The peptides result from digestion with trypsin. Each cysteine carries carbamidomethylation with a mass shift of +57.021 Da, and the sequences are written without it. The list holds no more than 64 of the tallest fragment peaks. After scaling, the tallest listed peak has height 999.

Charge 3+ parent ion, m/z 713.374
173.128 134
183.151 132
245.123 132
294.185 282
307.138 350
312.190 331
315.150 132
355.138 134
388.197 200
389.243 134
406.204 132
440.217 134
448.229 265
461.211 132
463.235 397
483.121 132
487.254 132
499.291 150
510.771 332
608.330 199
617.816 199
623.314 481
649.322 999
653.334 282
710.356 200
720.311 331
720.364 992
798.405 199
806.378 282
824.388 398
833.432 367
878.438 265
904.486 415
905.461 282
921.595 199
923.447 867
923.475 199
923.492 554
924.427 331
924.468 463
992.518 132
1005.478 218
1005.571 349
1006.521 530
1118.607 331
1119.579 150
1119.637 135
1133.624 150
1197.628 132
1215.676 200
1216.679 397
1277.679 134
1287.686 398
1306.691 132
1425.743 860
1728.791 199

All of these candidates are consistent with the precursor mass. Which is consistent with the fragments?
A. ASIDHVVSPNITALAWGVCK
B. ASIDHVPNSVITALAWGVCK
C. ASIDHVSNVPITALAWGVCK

The answer is ASIDHVSNVPITALAWGVCK, option C.

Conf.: near certain, 99%
Matched peaks:
649.32	y5+
923.45	b9+
623.31	b6+
904.49	y8+
824.39	b8+
1287.69	b13-H2O+
463.24	y4+
833.43	y7+
307.14	y2+
312.19	internal-PIT
1118.61	y10+
653.33	b13++
806.38	b8-H2O+
905.46	b9-H2O+
710.36	b7+
1215.68	y11+
608.33	y11++
617.82	b12++
406.20	y3+
1197.63	y11-H2O+